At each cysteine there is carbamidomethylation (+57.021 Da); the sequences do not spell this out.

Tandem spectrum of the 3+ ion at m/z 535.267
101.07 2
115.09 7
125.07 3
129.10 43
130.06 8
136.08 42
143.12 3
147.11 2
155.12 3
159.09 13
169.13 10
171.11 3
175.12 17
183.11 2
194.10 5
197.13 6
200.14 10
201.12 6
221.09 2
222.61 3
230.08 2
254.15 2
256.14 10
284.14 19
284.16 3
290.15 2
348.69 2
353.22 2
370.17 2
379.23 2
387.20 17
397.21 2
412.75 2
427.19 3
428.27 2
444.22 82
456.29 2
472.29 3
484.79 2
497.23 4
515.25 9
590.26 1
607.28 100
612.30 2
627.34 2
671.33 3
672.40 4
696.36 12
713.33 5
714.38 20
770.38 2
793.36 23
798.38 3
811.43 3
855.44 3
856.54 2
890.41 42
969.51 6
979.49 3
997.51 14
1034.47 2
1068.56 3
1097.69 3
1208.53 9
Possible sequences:
* AKPVSSGSPWYGPDR, 0.95
Modified residues: none
Formula: C72H106N20O22
Calculated mass: 1602.7791 Da
Intensity explained: 79%
Bond coverage: 11 of 14
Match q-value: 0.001
Neutral mass: 1602.779 Da
Peak assignments:
y1	175.12
y2	290.15
y3	387.20
y3(2+)	194.10
y4	444.22
y4(2+)	222.61
y5	607.28
y6	793.36
y7	890.41
y9	1034.47
y11	1208.53
b2	200.14
b7	627.34
b8	714.38
b9	811.43
b10	997.51
y3-17	370.17
y4-17	427.19
y5-17	590.26
b2-17	183.11
b4-17	379.23
b8-18	696.36
b8-18(2+)	348.69
b9-18(2+)	397.21
b10-18	979.49
a10	969.51
internal PV-28	169.13
internal PV	197.13
internal YG	221.09
internal PW-28	256.14
internal PW	284.14
internal PVS	284.16
internal PVSSGS	515.25
immonium Y	136.08
immonium W	159.09

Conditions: Biological source: Nicotiana benthamiana. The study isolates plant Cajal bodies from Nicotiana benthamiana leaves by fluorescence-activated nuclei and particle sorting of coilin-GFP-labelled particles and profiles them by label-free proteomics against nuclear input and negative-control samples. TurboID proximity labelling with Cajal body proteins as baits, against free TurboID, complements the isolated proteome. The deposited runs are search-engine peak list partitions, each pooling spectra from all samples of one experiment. Sample details: material: leaf nuclear fractions and isolated Cajal bodies; extract: fluorescence-activated sorted nuclei and particles, crosslink reversed; method: label-free, Orbitrap Exploris 480, top20 HCD; pooled peak list. Cleavage enzyme: trypsin. Fragments with a clear isotope pattern were recalculated as singly charged ions.